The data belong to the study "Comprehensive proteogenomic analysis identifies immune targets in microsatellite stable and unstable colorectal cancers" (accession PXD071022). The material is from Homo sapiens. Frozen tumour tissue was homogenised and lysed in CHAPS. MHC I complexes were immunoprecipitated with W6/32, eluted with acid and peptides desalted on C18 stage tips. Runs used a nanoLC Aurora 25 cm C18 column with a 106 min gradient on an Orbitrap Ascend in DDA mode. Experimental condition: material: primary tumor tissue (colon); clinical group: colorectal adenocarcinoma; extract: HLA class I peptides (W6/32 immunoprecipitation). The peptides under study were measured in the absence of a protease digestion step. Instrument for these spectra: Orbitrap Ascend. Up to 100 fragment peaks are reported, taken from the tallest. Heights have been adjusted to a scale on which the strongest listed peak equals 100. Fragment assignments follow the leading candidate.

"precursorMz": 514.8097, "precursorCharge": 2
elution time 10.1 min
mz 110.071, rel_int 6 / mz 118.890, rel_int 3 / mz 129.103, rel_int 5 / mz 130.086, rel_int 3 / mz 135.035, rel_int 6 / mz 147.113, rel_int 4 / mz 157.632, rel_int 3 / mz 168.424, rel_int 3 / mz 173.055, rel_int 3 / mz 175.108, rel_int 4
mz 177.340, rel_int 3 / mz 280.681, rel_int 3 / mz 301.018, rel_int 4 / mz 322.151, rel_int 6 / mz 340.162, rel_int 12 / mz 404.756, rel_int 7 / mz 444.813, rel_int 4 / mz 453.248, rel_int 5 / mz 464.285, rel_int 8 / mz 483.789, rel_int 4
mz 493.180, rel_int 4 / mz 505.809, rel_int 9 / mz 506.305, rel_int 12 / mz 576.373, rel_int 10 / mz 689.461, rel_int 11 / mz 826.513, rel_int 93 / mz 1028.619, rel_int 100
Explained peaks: 147.11 [y1 +K], 576.37 [y5], 689.46 [y6 +I], 826.51 [y7 +H], 464.29 [y8^2 +T], 340.16 [b3 +TTH], 453.25 [b4 +I], 129.10 [y1-H2O], 130.09 [y1-NH3], 404.76 [y7-H2O^2], 322.15 [b3-H2O], 175.11 [a2], 505.81 [parent-H2O^2], 110.07 [H immonium]
What it could be:
- TTHITKTVK	99%
Molecular formula: C45H81N13O14 | Theoretical neutral mass: 1027.6026 Da | Error: +2.2 ppm | Matched intensity: 55% | Bonds covered: 5 of 8 | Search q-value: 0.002 | Observed mass: 1027.605 Da